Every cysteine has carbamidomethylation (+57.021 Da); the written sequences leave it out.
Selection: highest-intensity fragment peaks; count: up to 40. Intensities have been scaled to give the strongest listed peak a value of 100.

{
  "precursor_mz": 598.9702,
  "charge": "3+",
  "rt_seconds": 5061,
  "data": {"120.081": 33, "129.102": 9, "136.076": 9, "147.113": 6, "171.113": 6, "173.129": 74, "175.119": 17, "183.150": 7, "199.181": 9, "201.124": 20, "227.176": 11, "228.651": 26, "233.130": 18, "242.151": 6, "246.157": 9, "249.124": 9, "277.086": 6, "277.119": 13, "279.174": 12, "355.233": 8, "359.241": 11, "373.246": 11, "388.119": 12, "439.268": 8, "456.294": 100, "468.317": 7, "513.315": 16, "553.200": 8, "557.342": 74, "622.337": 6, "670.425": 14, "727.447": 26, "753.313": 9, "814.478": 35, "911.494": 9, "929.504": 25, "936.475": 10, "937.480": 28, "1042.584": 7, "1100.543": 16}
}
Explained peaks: 120.081 (immonium F); 171.113 (int GI); 173.129 (a2); 175.119 (y1); 201.124 (b2); 228.651 (y4++); 246.157 (y2); 249.124 (int FE-CO); 277.086 (int EM(ox)); 277.119 (int FE); 279.174 (y5++); 359.241 (y3); 439.268 (y4-NH3); 456.294 (y4); 553.200 (int FEEM(ox)); 557.342 (y5); 670.425 (y6); 727.447 (y7); 753.313 (b6); 814.478 (y8); 911.494 (y9-H2O); 929.504 (y9); 1042.584 (y10)
Top candidate: SLFEEM(ox)IDSGITPIAR
Estimated probability: 0.99
Formula: C78H127N19O27S; Calculated monoisotopic mass: 1793.8870 Da; Precursor mass error: +1.0 ppm; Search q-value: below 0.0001; Precursor neutral mass: 1793.889 Da

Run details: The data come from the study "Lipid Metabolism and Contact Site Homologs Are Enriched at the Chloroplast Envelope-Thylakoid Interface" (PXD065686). organism=Lathyrus oleraceus. Conditions of this sample: material: chloroplast membrane fraction; extract: sucrose gradient membrane fraction, in-gel tryptic digest. The protease used was trypsin. For these measurements the instrument was Orbitrap Eclipse.